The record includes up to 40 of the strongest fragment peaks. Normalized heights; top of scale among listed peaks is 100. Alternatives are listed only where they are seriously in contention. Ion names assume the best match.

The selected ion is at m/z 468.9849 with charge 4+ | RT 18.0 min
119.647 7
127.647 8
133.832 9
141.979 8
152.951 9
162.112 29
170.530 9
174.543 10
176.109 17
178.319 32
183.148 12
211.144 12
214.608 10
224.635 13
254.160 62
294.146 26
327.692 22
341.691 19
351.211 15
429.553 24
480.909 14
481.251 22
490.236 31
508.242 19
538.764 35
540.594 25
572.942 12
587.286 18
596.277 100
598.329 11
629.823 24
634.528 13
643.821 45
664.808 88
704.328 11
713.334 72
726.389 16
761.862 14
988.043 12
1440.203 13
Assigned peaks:
176.109 → b3²⁺
224.635 → b4²⁺
254.160 → b2
294.146 → y7²⁺
341.691 → b6²⁺
351.211 → b3
429.553 → b11³⁺
480.909 → b13³⁺
481.251 → y10²⁺
490.236 → y6
508.242 → y15³⁺
538.764 → y11²⁺
540.594 → y16³⁺
572.942 → y17³⁺
587.286 → y7
596.277 → y12²⁺
643.821 → b11²⁺
664.808 → y13²⁺
704.328 → y14-H2O²⁺
713.334 → y14²⁺
761.862 → y15²⁺
Call: RPPPPHDDRFAPGGGSGR
ID confidence: secure
Lower-ranked matches: none
Monoisotopic mass: 1871.9139 Da
Precursor mass error: -1.8 ppm
From protein: BY PROTMAP: gi|472585162|gb|EMS22728.1| microfibrillar-associated protein 1 [Rhodosporidium toruloides NP11] gi|647400072|emb|CDR45177.1| RHTO0S10e06150g1_1 [Rhodosporidium toruloides] (FGENESH: predicted gene_6.148, A0A0K3CFS8)
Residues: 422-439
Taxon: Rhodotorula toruloides
Order not shown by the fragments: R9-A11, G14-R18

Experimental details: Species in the dataset: Yarrowia lipolytica and Rhodotorula toruloides. Experimental condition: strain: IFO0880; material: cells; method: label-free data-dependent acquisition, Orbitrap Fusion Lumos. Digest: trypsin. Precursors were fragmented using HCD.